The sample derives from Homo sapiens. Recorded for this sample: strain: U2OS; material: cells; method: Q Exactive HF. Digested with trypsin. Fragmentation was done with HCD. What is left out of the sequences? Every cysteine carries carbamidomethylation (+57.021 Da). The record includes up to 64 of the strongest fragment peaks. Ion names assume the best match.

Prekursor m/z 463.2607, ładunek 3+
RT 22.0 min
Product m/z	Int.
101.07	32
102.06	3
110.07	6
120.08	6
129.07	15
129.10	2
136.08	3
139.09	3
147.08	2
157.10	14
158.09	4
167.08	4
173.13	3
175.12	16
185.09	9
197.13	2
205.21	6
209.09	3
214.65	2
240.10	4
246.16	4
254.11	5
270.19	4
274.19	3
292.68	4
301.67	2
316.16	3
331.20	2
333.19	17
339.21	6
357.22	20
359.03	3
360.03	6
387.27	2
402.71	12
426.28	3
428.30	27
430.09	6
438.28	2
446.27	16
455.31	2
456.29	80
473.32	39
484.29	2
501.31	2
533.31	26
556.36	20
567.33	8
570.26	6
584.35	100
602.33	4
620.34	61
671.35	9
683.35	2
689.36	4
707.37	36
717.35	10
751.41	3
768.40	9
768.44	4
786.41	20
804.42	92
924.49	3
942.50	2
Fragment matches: [(101.07, "Q immonium"), (157.10, "internal PS-CO"), (158.09, "y1-NH3+"), (167.08, "internal PS-H2O"), (175.12, "y1+"), (185.09, "internal PS"), (246.16, "y2+"), (270.19, "b2+"), (292.68, "b5++"), (301.67, "y6-H2O++"), (316.16, "y3-NH3+"), (333.19, "y3+"), (339.21, "b3-H2O+"), (357.22, "b3+"), (402.71, "y8++"), (428.30, "a4+"), (438.28, "b4-H2O+"), (446.27, "y4+"), (456.29, "b4+"), (533.31, "y5+"), (556.36, "a5+"), (567.33, "b5-NH3+"), (584.35, "b5+"), (602.33, "y6-H2O+"), (620.34, "y6+"), (689.36, "y7-H2O+"), (707.37, "y7+"), (751.41, "b7-NH3+"), (768.44, "b7+"), (786.41, "y8-H2O+"), (804.42, "y8+"), (924.49, "b9-H2O+"), (942.50, "b9+")]
First choice: RISVQPSSSLSAR
Probability correct: 99%
Mass error: +1.7 ppm | Matched intensity: 79% | Bond coverage: 11 of 12 | From protein: E3 ubiquitin-protein ligase MARCHF7 (MARCHF7, Q9H992) | Residues: 11-23 | Species: Homo sapiens